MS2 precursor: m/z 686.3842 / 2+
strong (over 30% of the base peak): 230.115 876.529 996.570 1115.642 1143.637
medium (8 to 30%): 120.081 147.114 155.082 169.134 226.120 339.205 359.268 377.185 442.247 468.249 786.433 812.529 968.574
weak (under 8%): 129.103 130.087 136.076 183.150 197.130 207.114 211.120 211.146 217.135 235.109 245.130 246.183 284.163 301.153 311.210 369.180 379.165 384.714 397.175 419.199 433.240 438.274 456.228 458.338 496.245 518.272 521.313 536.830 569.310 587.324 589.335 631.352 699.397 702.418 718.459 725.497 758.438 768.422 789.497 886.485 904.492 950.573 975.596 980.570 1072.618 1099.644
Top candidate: (-17.03)-QTSPVSAM(+15.99)LVLVK
Estimated probability: 90%
Elemental formula: C61H106N14O19S
Calculated monoisotopic mass: 1370.7479 Da
Precursor error: +4.3 ppm
Explained intensity: 20%
Observed mass: 1370.754 Da
Order taken from the database: Q1-S3, M8-L9
Interpreted peaks: y1-H2O at 129.103, y1-NH3 at 130.087, y1 at 147.114, y2 at 246.183, y3 at 359.268, a4 at 369.180, b4-H2O at 379.165, b4 at 397.175, y4 at 458.338, a5 at 468.249, b5 at 496.245, y10++ at 536.830, y6 at 718.459, y7-CH4SO at 725.497, y7 at 789.497, y8-CH4SO at 812.529, y8 at 876.529, y9 at 975.596

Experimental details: In terms of species, the sample is from Homo sapiens. Recorded for this sample: material: decellularized lung tissue. enzyme=trypsin. Measured on Orbitrap Fusion Lumos (HCD).